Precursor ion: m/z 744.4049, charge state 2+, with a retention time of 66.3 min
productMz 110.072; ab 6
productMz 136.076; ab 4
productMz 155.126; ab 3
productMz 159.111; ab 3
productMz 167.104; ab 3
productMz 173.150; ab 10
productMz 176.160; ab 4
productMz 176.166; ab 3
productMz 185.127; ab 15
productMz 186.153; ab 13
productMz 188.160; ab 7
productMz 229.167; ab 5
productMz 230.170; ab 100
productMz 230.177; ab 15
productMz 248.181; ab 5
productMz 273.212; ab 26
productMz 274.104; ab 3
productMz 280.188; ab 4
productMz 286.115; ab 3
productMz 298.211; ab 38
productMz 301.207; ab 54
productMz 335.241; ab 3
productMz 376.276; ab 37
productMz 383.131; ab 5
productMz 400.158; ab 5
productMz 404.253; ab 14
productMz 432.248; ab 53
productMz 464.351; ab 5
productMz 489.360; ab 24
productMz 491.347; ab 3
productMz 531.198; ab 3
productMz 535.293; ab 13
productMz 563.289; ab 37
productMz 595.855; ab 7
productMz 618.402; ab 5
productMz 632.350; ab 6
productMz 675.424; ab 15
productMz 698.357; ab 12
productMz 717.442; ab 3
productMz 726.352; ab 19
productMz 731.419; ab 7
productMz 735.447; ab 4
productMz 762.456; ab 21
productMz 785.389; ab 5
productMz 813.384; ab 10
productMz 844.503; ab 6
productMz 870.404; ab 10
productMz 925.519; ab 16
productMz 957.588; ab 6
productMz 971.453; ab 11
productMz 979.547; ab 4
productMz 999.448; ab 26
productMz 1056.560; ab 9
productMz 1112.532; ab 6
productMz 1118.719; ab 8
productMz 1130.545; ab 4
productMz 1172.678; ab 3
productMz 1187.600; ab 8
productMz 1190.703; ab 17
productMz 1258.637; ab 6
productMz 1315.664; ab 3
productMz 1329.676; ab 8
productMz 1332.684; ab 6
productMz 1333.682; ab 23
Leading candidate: [TMT6plex]-AMMYSGELK[TMT6plex] (confidence 0.99)
Mods: a TMT 6/10/11-plex tag on the N-terminus and a TMT 6/10/11-plex tag on K9 | Calculated monoisotopic mass: 1486.7930 Da | Mass error: +1.5 ppm | Cleavages seen: 8 of 8 | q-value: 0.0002 | Organism: Homo sapiens | Neutral mass: 1486.795 Da | Order not fixed by the main ion series: none
Annotated peaks:
ion	m/z
y1	376.28
y2	489.36
y3	618.40
y4	675.42
y5	762.46
y6	925.52
y7	1056.56
y8	1187.60
b1	301.21
b2	432.25
b3	563.29
b4	726.35
b5	813.38
b6	870.40
b7	999.45
b8	1112.53
a1	273.21
a2	404.25
a3	535.29
a4	698.36
a5	785.39
a7	971.45
internal-SGE	274.10
imm(Y)	136.08
whole tag	230.17

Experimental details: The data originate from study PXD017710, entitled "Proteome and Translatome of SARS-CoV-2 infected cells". Sample origin: Homo sapiens. The sample: run type: fraction series; material: cells; fraction: 5. Proteolytic enzyme: trypsin. Acquisition: HCD on Q Exactive HF.